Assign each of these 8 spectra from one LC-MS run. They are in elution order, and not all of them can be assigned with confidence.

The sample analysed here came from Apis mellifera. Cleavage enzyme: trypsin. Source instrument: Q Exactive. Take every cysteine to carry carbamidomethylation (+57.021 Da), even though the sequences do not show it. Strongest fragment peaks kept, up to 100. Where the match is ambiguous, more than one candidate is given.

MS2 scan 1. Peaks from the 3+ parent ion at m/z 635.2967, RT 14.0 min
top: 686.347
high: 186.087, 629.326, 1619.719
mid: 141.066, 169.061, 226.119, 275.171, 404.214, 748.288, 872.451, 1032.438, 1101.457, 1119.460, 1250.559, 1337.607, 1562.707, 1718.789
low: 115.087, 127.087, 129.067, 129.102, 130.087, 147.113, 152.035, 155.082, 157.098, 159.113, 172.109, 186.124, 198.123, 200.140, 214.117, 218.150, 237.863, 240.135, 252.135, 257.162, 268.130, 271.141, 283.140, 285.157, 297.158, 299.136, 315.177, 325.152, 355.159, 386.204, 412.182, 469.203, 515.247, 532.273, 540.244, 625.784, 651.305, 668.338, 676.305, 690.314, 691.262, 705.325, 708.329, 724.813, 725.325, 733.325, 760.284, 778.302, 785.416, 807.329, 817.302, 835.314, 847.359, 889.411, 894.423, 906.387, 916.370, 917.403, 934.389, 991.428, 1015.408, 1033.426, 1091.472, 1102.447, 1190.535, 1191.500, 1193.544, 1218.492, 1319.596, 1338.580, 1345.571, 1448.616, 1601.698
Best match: ANVGPQSGPSDSVGPQEGAK with a sodium ion in place of a proton (+21.982 Da) (unlocalised) (confidence 0.90)
Peak identities: {"127.087": "internal-GP-CO", "129.067": "internal-GA", "129.102": "y1-H2O", "130.087": "y1-NH3", "147.113": "y1", "155.082": "internal-GP", "157.098": "internal-VG", "169.061": "b2-NH3", "186.087": "b2", "186.124": "internal-NV-CO", "198.123": "internal-PQ-CO", "200.140": "y2-H2O", "214.117": "internal-NV", "218.150": "y2", "226.119": "internal-PQ", "257.162": "a3", "268.130": "b3-NH3", "271.141": "internal-NVG", "275.171": "y3", "283.140": "internal-GPQ", "285.157": "b3", "325.152": "b4-NH3", "355.159": "internal-PQE", "386.204": "y4-H2O", "404.214": "y4", "412.182": "internal-GPQE", "515.247": "y5-NH3", "532.273": "y5", "625.784": "y13++", "629.326": "y6", "668.338": "y7-H2O", "686.347": "y7", "724.813": "y15-NH3++", "733.325": "y15++", "785.416": "y8", "872.451": "y9", "1015.408": "b11-NH3", "1032.438": "b11", "1091.472": "a12", "1101.457": "b12-H2O", "1102.447": "b12-NH3", "1119.460": "b12", "1193.544": "y12", "1250.559": "y13", "1319.596": "y14-H2O", "1337.607": "y14", "1448.616": "y15-NH3", "1562.707": "y16", "1619.719": "y17", "1718.789": "y18"}

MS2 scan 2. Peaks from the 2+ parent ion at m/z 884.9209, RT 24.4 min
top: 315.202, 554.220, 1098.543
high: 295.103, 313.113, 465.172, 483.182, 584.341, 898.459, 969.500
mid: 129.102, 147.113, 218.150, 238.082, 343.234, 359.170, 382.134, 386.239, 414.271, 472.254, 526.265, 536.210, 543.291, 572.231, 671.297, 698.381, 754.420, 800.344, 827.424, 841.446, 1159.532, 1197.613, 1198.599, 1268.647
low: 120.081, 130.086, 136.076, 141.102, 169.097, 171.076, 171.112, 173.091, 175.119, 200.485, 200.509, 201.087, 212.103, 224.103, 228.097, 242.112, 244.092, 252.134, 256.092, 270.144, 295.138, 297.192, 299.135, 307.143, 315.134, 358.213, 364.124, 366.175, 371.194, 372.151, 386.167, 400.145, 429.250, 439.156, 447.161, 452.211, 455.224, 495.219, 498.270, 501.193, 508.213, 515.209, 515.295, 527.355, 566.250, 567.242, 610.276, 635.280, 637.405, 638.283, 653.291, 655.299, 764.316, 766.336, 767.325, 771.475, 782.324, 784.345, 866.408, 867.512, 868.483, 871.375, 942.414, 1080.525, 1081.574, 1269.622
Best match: AN[Ammonia-loss]SGSTAVEAAENPTAPAK (confidence 0.70)
Peak identities: {"129.102": "y1-H2O", "130.086": "y1-NH3", "141.102": "internal-AP-CO", "147.113": "y1", "169.097": "internal-AP", "171.112": "internal-AV", "173.091": "internal-TA", "201.087": "internal-EA", "212.103": "internal-NP", "218.150": "y2", "228.097": "a3", "238.082": "b3-H2O", "244.092": "internal-EN", "252.134": "internal-PTA-H2O", "256.092": "b3", "270.144": "internal-PTA", "295.103": "b4-H2O", "297.192": "y3-H2O", "313.113": "b4", "315.202": "y3", "371.194": "internal-AVEA", "372.151": "a5", "382.134": "b5-H2O", "386.167": "internal-AAEN", "386.239": "y4", "400.145": "b5", "483.182": "b6-H2O", "501.193": "b6", "554.220": "b7-H2O", "572.231": "b7", "584.341": "y6", "653.291": "b8-H2O", "671.297": "b8", "698.381": "y7", "782.324": "b9-H2O", "800.344": "b9", "827.424": "y8", "871.375": "b10", "898.459": "y9", "942.414": "b11", "969.500": "y10", "1080.525": "y11-H2O", "1098.543": "y11", "1197.613": "y12", "1268.647": "y13"}

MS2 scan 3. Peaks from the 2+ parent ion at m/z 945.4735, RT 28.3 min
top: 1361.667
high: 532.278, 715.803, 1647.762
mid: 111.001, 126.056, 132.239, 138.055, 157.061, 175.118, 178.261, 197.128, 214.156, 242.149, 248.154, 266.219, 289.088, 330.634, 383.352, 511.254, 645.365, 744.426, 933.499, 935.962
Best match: QINTANADESTVLGSNVR as its M+1 isotope (confidence 0.90)
Modifications: none | Calculated mass: 1887.9286 Da | Backbone bonds with an ion: 6 of 17 | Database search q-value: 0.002 | Source protein: Uncharacterized protein LOC100576709 isoform X1 (LOC100576709, A0A7M7ILD8) | Taxon: Apis mellifera
Peak identities: {"175.118": "y1", "214.156": "a2", "242.149": "b2", "511.254": "b5-NH3", "532.278": "y5", "645.365": "y6", "744.426": "y7", "935.962": "precursor-H2O++", "1361.667": "y13", "1647.762": "y16"}

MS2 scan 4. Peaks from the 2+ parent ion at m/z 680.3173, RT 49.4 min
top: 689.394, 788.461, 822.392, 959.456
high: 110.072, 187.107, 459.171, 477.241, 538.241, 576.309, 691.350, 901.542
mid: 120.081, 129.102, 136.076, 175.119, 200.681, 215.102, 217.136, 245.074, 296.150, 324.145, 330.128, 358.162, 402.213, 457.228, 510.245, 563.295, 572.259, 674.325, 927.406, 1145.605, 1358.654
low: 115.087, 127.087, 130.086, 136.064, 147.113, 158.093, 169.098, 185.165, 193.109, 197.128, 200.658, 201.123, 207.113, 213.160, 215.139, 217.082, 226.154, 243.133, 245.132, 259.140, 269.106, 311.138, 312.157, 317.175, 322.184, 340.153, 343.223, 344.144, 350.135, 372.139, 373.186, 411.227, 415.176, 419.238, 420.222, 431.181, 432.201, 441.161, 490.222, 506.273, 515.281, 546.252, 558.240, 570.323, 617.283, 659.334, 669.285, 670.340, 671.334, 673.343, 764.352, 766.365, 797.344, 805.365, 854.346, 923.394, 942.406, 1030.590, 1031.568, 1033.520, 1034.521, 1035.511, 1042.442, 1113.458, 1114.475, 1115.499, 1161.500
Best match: FN[Ammonia-loss]GVHMQGSPFR (confidence 0.70)
Peak identities: {"110.072": "imm. H", "120.081": "imm. F", "158.093": "y1-NH3", "175.119": "y1", "322.184": "y2", "402.213": "y3-NH3", "419.238": "y3", "506.273": "y4", "510.245": "a5", "538.241": "b5", "563.295": "y5", "669.285": "b6", "673.343": "y6-H2O", "674.325": "y6-NH3", "691.350": "y6", "797.344": "b7", "805.365": "y7-NH3", "822.392": "y7", "854.346": "b8", "923.394": "b9-H2O", "959.456": "y8"}

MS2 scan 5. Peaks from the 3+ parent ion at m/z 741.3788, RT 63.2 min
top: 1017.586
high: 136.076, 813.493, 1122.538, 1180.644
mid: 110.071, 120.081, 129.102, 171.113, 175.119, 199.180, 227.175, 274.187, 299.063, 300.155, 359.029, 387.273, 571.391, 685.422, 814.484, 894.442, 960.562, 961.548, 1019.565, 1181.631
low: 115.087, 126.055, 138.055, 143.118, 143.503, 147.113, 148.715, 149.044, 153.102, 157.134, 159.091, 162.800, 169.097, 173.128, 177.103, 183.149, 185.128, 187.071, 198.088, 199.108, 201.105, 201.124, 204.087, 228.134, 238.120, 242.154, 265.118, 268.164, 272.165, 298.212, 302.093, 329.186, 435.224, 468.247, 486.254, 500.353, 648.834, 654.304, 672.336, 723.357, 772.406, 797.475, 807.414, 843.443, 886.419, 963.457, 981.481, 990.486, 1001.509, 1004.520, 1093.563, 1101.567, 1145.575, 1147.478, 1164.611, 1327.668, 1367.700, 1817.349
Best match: TPTSVWINTVPMSTSSNTLGK as its M+1 isotope (confidence 0.85)
Modifications: none | Calculated mass: 2220.1096 Da | Backbone bonds with an ion: 8 of 20 | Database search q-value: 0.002 | Source protein: 1-phosphatidylinositol 4-kinase (LOC551182, A0A7M7GJP9) | Taxon: Apis mellifera
Peak identities: {"129.102": "y1-H2O", "147.113": "y1", "159.091": "imm. W", "171.113": "a2", "199.108": "b2", "201.124": "y4-NH3++", "272.165": "a3", "300.155": "b3", "468.247": "b5-H2O", "486.254": "b5", "672.336": "b6", "807.414": "y8", "894.442": "y9", "1122.538": "y11", "1327.668": "b12"}

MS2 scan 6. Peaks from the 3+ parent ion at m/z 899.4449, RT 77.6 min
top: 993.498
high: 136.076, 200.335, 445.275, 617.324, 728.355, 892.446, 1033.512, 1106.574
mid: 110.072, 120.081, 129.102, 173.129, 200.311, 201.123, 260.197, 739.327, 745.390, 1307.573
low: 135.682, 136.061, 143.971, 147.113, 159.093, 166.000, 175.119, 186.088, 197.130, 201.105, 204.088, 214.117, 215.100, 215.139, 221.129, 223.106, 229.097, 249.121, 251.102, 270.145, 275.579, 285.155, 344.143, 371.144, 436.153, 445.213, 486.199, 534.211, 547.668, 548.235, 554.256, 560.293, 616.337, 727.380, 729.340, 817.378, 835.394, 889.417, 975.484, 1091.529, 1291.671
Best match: SLSYNGNVQDLDVNAITFQGN[Deamidated]GQLK (confidence 0.98)
Modifications: deamidation on N21 | Calculated mass: 2695.3089 Da | Backbone bonds with an ion: 12 of 24 | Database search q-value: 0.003 | Source protein: Apolipophorins (LOC408961, A0A7M7SQ18) | Taxon: Apis mellifera
Peak identities: {"120.081": "imm. F", "129.102": "y1-H2O", "136.076": "imm. Y", "147.113": "y1", "173.129": "a2", "186.088": "internal-NA", "197.130": "internal-IT-H2O", "201.123": "b2", "214.117": "internal-NV", "215.139": "internal-IT", "221.129": "internal-TF-CO", "223.106": "internal-SY-CO", "249.121": "internal-TF", "251.102": "internal-SY", "260.197": "y2", "270.145": "b3-H2O", "285.155": "internal-VNA", "344.143": "internal-DLD", "445.275": "y4", "548.235": "b5-NH3", "560.293": "y5", "617.324": "y6", "728.355": "y7-NH3", "745.390": "y7", "817.378": "b8-H2O", "835.394": "b8", "892.446": "y8", "975.484": "y9-H2O", "993.498": "y9", "1106.574": "y10", "1291.671": "y12"}

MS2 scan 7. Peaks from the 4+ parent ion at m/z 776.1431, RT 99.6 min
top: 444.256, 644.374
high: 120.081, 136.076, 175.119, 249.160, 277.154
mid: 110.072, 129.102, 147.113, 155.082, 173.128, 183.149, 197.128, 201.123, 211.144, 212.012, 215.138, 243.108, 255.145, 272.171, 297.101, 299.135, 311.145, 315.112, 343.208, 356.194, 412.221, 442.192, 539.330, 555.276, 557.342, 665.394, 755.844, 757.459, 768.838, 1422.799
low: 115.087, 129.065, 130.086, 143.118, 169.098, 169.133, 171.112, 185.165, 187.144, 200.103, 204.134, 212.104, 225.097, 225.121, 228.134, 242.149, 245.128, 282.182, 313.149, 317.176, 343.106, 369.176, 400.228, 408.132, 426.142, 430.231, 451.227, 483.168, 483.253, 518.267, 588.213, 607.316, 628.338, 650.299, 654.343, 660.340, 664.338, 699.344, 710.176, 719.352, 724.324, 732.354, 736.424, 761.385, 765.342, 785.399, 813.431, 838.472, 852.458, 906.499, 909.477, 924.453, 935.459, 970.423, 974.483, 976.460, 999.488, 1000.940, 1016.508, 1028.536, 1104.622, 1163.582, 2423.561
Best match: YIVPSQCDINQVESHLSSDGILSITAPR as its M+2 isotope (confidence 0.90)
Modifications: only the fixed ones | Calculated mass: 3098.5343 Da | Backbone bonds with an ion: 8 of 27 | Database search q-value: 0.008 | Source protein: Protein lethal(2)essential for life (724449, A0A7M7G737) | Taxon: Apis mellifera
Peak identities: {"110.072": "imm. H", "136.076": "imm. Y", "143.118": "internal-GI-CO", "169.098": "internal-AP", "169.133": "internal-VP-CO", "171.112": "internal-GI", "173.128": "internal-LS-CO", "175.119": "y1", "187.144": "internal-IT-CO", "197.128": "internal-VP", "201.123": "internal-LS", "215.138": "internal-IT", "225.097": "internal-SH", "228.134": "internal-IN", "243.108": "internal-NQ", "249.160": "a2", "255.145": "y2-NH3", "272.171": "y2", "277.154": "b2", "313.149": "internal-PSQ", "343.208": "y3", "356.194": "internal-INQ", "412.221": "internal-VPSQ", "444.256": "y4", "539.330": "y5-H2O", "557.342": "y5", "588.213": "internal-PSQCD", "644.374": "y6", "757.459": "y7"}

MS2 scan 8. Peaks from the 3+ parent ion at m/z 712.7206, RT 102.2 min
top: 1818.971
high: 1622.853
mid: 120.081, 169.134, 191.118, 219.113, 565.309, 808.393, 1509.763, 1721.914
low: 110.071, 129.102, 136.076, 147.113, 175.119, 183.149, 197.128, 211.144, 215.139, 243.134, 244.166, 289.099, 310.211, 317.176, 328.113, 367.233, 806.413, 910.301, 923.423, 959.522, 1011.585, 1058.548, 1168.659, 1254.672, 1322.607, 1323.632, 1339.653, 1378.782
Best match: FAVPVIGLPILADQDYQVR and a sodium ion in place of a proton (+21.982 Da), position not fixed by the fragments (confidence 0.90)
Source protein: UDP-glucuronosyltransferase 1-3 (LOC413043, A0A7M7MKM0) | Taxon: Apis mellifera
Peak identities: {"120.081": "imm. F", "136.076": "imm. Y", "169.134": "internal-VP-CO", "175.119": "y1", "183.149": "internal-LP-CO", "191.118": "a2", "197.128": "internal-VP", "211.144": "internal-LP", "219.113": "b2", "310.211": "internal-PVI", "367.233": "internal-AVPV", "565.309": "y4", "808.393": "y6", "959.522": "y17++", "1339.653": "y11", "1509.763": "y13", "1622.853": "y14", "1721.914": "y15", "1818.971": "y16"}